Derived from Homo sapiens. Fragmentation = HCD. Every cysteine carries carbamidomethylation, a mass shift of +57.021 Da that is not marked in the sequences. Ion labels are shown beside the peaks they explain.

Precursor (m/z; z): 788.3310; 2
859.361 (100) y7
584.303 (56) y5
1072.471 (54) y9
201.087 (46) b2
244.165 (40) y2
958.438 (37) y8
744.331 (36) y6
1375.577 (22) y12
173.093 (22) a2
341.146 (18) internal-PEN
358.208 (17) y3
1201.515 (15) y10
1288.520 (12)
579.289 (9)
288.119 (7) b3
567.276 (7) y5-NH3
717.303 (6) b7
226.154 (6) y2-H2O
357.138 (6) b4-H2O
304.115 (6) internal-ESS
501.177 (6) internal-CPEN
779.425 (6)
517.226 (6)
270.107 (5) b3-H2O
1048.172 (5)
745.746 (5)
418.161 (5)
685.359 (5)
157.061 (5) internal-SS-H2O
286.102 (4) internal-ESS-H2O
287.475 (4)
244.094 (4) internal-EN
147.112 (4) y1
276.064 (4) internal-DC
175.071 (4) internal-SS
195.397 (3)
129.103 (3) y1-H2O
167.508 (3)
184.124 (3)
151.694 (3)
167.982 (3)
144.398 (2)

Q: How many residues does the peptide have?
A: 14 residues long.

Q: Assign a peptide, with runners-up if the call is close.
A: AESSENVDCPENPK
Estimated probability: 99%

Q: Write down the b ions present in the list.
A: b2, b3 and b7.

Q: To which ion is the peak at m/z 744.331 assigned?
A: The peak at m/z 744.331 comes from y6, that is, the last 6 residues (CPENPK), charge 1+.